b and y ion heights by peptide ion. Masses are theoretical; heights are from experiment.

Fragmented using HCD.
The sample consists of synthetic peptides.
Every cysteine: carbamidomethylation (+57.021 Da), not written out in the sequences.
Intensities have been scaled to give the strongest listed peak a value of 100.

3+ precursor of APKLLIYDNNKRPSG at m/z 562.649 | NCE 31
163.071 2 y_2+
169.097 19 b_2+
260.124 14 y_3+
297.192 12 b_3+
329.685 6 y_6++
386.707 24 y_7++
410.276 17 b_4+
416.225 14 y_4+
444.220 9 y_8++
457.771 2 b_8++
523.360 15 b_5+
525.752 31 y_9++
544.320 12 y_5+
582.294 30 y_10++
636.444 13 b_6+
638.836 73 y_11++
658.363 7 y_6+
695.378 100 y_12++
759.425 79 y_13++
772.406 12 y_7+
799.508 2 b_7+
807.952 15 y_14++
887.433 14 y_8+
914.535 5 b_8+
1050.496 19 y_9+
1163.580 4 y_10+

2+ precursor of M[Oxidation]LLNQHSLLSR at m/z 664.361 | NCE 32
175.119 48 y_1+
261.127 42 b_2+
262.151 21 y_2+
374.211 33 b_3+
375.235 12 y_3+
477.759 16 y_8++
488.319 11 y_4+
534.301 33 y_9++
575.351 57 y_5+
590.844 9 y_10++
712.410 64 y_6+
753.371 5 b_6+
840.469 32 y_7+
954.512 100 y_8+
1066.571 6 b_9+
1067.596 52 y_9+
1180.680 5 y_10+

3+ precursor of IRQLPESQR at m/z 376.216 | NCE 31
175.119 43 y_1+
199.629 11 b_3++
256.171 2 b_4++
270.192 27 b_2+
303.178 11 y_2+
304.698 2 b_5++
308.656 33 y_5++
365.198 2 y_6++
390.210 73 y_3+
398.251 100 b_3+
476.764 2 b_8++
507.278 18 y_8++
511.335 67 b_4+
519.252 63 y_4+
616.305 79 y_5+
737.430 3 b_6+

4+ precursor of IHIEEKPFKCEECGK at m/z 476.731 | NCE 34
147.113 16 y_1+
204.134 16 y_2+
251.150 100 b_2+
364.165 25 y_3+
364.234 21 b_3+
385.504 25 y_9+++
391.644 3 y_6++
424.237 3 b_7++
455.691 15 y_7++
471.216 2 y_11+++
493.208 14 y_4+
493.277 13 b_4+
497.771 2 b_8++
529.226 26 y_8++
551.925 10 y_13+++
567.597 1 b_13+++
577.752 90 y_9++
597.612 44 y_14+++
622.250 12 y_5+
641.800 11 y_10++
706.321 7 y_11++
750.414 2 b_6+
770.842 21 y_12++
782.281 43 y_6+
827.384 7 y_13++
910.376 22 y_7+
1057.444 11 y_8+
1154.497 16 y_9+

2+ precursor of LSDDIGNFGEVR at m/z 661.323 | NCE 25
175.119 5 y_1+
201.123 17 b_2+
274.187 8 y_2+
316.150 6 b_3+
403.230 2 y_3+
431.177 39 b_4+
446.238 2 y_8++
460.251 18 y_4+
544.261 14 b_5+
561.265 1 y_10++
601.283 3 b_6+
604.781 4 y_11++
607.320 13 y_5+
715.326 2 b_7+
721.363 12 y_6+
778.384 100 y_7+
862.394 2 b_8+
891.468 17 y_8+
1006.495 11 y_9+
1121.522 24 y_10+
1208.554 13 y_11+